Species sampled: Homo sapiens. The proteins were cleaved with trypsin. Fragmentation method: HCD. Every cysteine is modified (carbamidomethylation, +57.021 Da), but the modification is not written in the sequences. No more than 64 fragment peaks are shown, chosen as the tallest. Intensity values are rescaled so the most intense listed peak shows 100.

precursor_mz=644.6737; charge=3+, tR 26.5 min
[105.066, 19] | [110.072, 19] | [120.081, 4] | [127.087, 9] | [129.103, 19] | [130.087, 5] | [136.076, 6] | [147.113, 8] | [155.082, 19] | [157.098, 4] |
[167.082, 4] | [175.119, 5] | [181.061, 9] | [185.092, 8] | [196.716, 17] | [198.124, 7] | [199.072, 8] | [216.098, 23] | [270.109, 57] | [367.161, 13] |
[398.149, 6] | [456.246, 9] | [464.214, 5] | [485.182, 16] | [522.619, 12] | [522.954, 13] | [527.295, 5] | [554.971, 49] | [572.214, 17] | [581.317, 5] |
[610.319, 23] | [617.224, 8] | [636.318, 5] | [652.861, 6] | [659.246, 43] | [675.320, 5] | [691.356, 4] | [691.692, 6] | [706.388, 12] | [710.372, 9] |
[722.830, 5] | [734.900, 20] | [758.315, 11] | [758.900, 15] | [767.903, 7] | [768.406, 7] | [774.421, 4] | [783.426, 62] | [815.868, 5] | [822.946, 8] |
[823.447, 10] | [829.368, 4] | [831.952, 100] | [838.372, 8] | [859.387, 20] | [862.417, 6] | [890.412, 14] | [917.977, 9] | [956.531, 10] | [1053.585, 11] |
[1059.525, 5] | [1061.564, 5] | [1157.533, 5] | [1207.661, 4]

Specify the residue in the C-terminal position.
K = lysine.

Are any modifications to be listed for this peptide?
Nope.

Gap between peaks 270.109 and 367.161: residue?
Gap of 97.052 observed, consistent with residue mass 97.053 for proline (P).

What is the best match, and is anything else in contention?
PGDPPGPPRPPKEPGPPDK (prob. 0.99)

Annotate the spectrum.
127.087 -> a2, 129.103 -> y1-H2O, 130.087 -> y1-NH3, 147.113 -> y1, 155.082 -> b2, 270.109 -> b3, 367.161 -> b4, 456.246 -> y4, 464.214 -> b5, 554.971 -> y16+++, 610.319 -> y6, 706.388 -> y13++, 710.372 -> b14++, 734.900 -> y14++, 774.421 -> y15-H2O++, 783.426 -> y15++, 822.946 -> y16-H2O++, 823.447 -> y16-NH3++, 831.952 -> y16++, 917.977 -> y18++, 1061.564 -> y10